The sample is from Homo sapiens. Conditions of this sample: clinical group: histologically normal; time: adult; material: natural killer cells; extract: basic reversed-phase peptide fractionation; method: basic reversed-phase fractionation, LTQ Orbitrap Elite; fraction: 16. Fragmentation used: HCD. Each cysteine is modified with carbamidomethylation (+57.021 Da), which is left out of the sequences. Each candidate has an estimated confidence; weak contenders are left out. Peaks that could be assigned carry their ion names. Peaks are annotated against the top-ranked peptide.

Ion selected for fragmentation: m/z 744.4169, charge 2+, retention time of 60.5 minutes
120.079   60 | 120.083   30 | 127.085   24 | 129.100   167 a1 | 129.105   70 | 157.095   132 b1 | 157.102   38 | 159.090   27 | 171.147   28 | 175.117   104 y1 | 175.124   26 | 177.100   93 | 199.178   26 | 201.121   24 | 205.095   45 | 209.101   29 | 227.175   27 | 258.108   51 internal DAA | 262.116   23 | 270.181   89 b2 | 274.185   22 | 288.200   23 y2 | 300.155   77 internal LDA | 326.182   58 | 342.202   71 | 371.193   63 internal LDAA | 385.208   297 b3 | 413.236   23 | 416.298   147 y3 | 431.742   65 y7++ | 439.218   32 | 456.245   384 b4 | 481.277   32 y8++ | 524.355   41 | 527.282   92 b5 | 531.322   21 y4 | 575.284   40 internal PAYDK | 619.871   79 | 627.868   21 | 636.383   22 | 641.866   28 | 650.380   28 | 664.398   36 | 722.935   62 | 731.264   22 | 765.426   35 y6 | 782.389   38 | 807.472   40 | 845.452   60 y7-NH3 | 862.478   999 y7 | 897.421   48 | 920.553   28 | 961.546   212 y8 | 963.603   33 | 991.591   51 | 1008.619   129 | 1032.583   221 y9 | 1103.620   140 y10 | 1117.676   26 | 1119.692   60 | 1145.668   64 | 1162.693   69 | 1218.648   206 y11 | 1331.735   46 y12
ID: [Carbamyl]-LLDAAVPAYDKIR, 0.99
PTMs: carbamylation on the N-terminus
Calculated mass: 1486.8144 Da
Error: +3.3 ppm
Matched intensity: 69%
From protein: Syntaxin-binding protein 2 (STXBP2, Q15833)
Residues whose order the peaks leave open: A8-Y9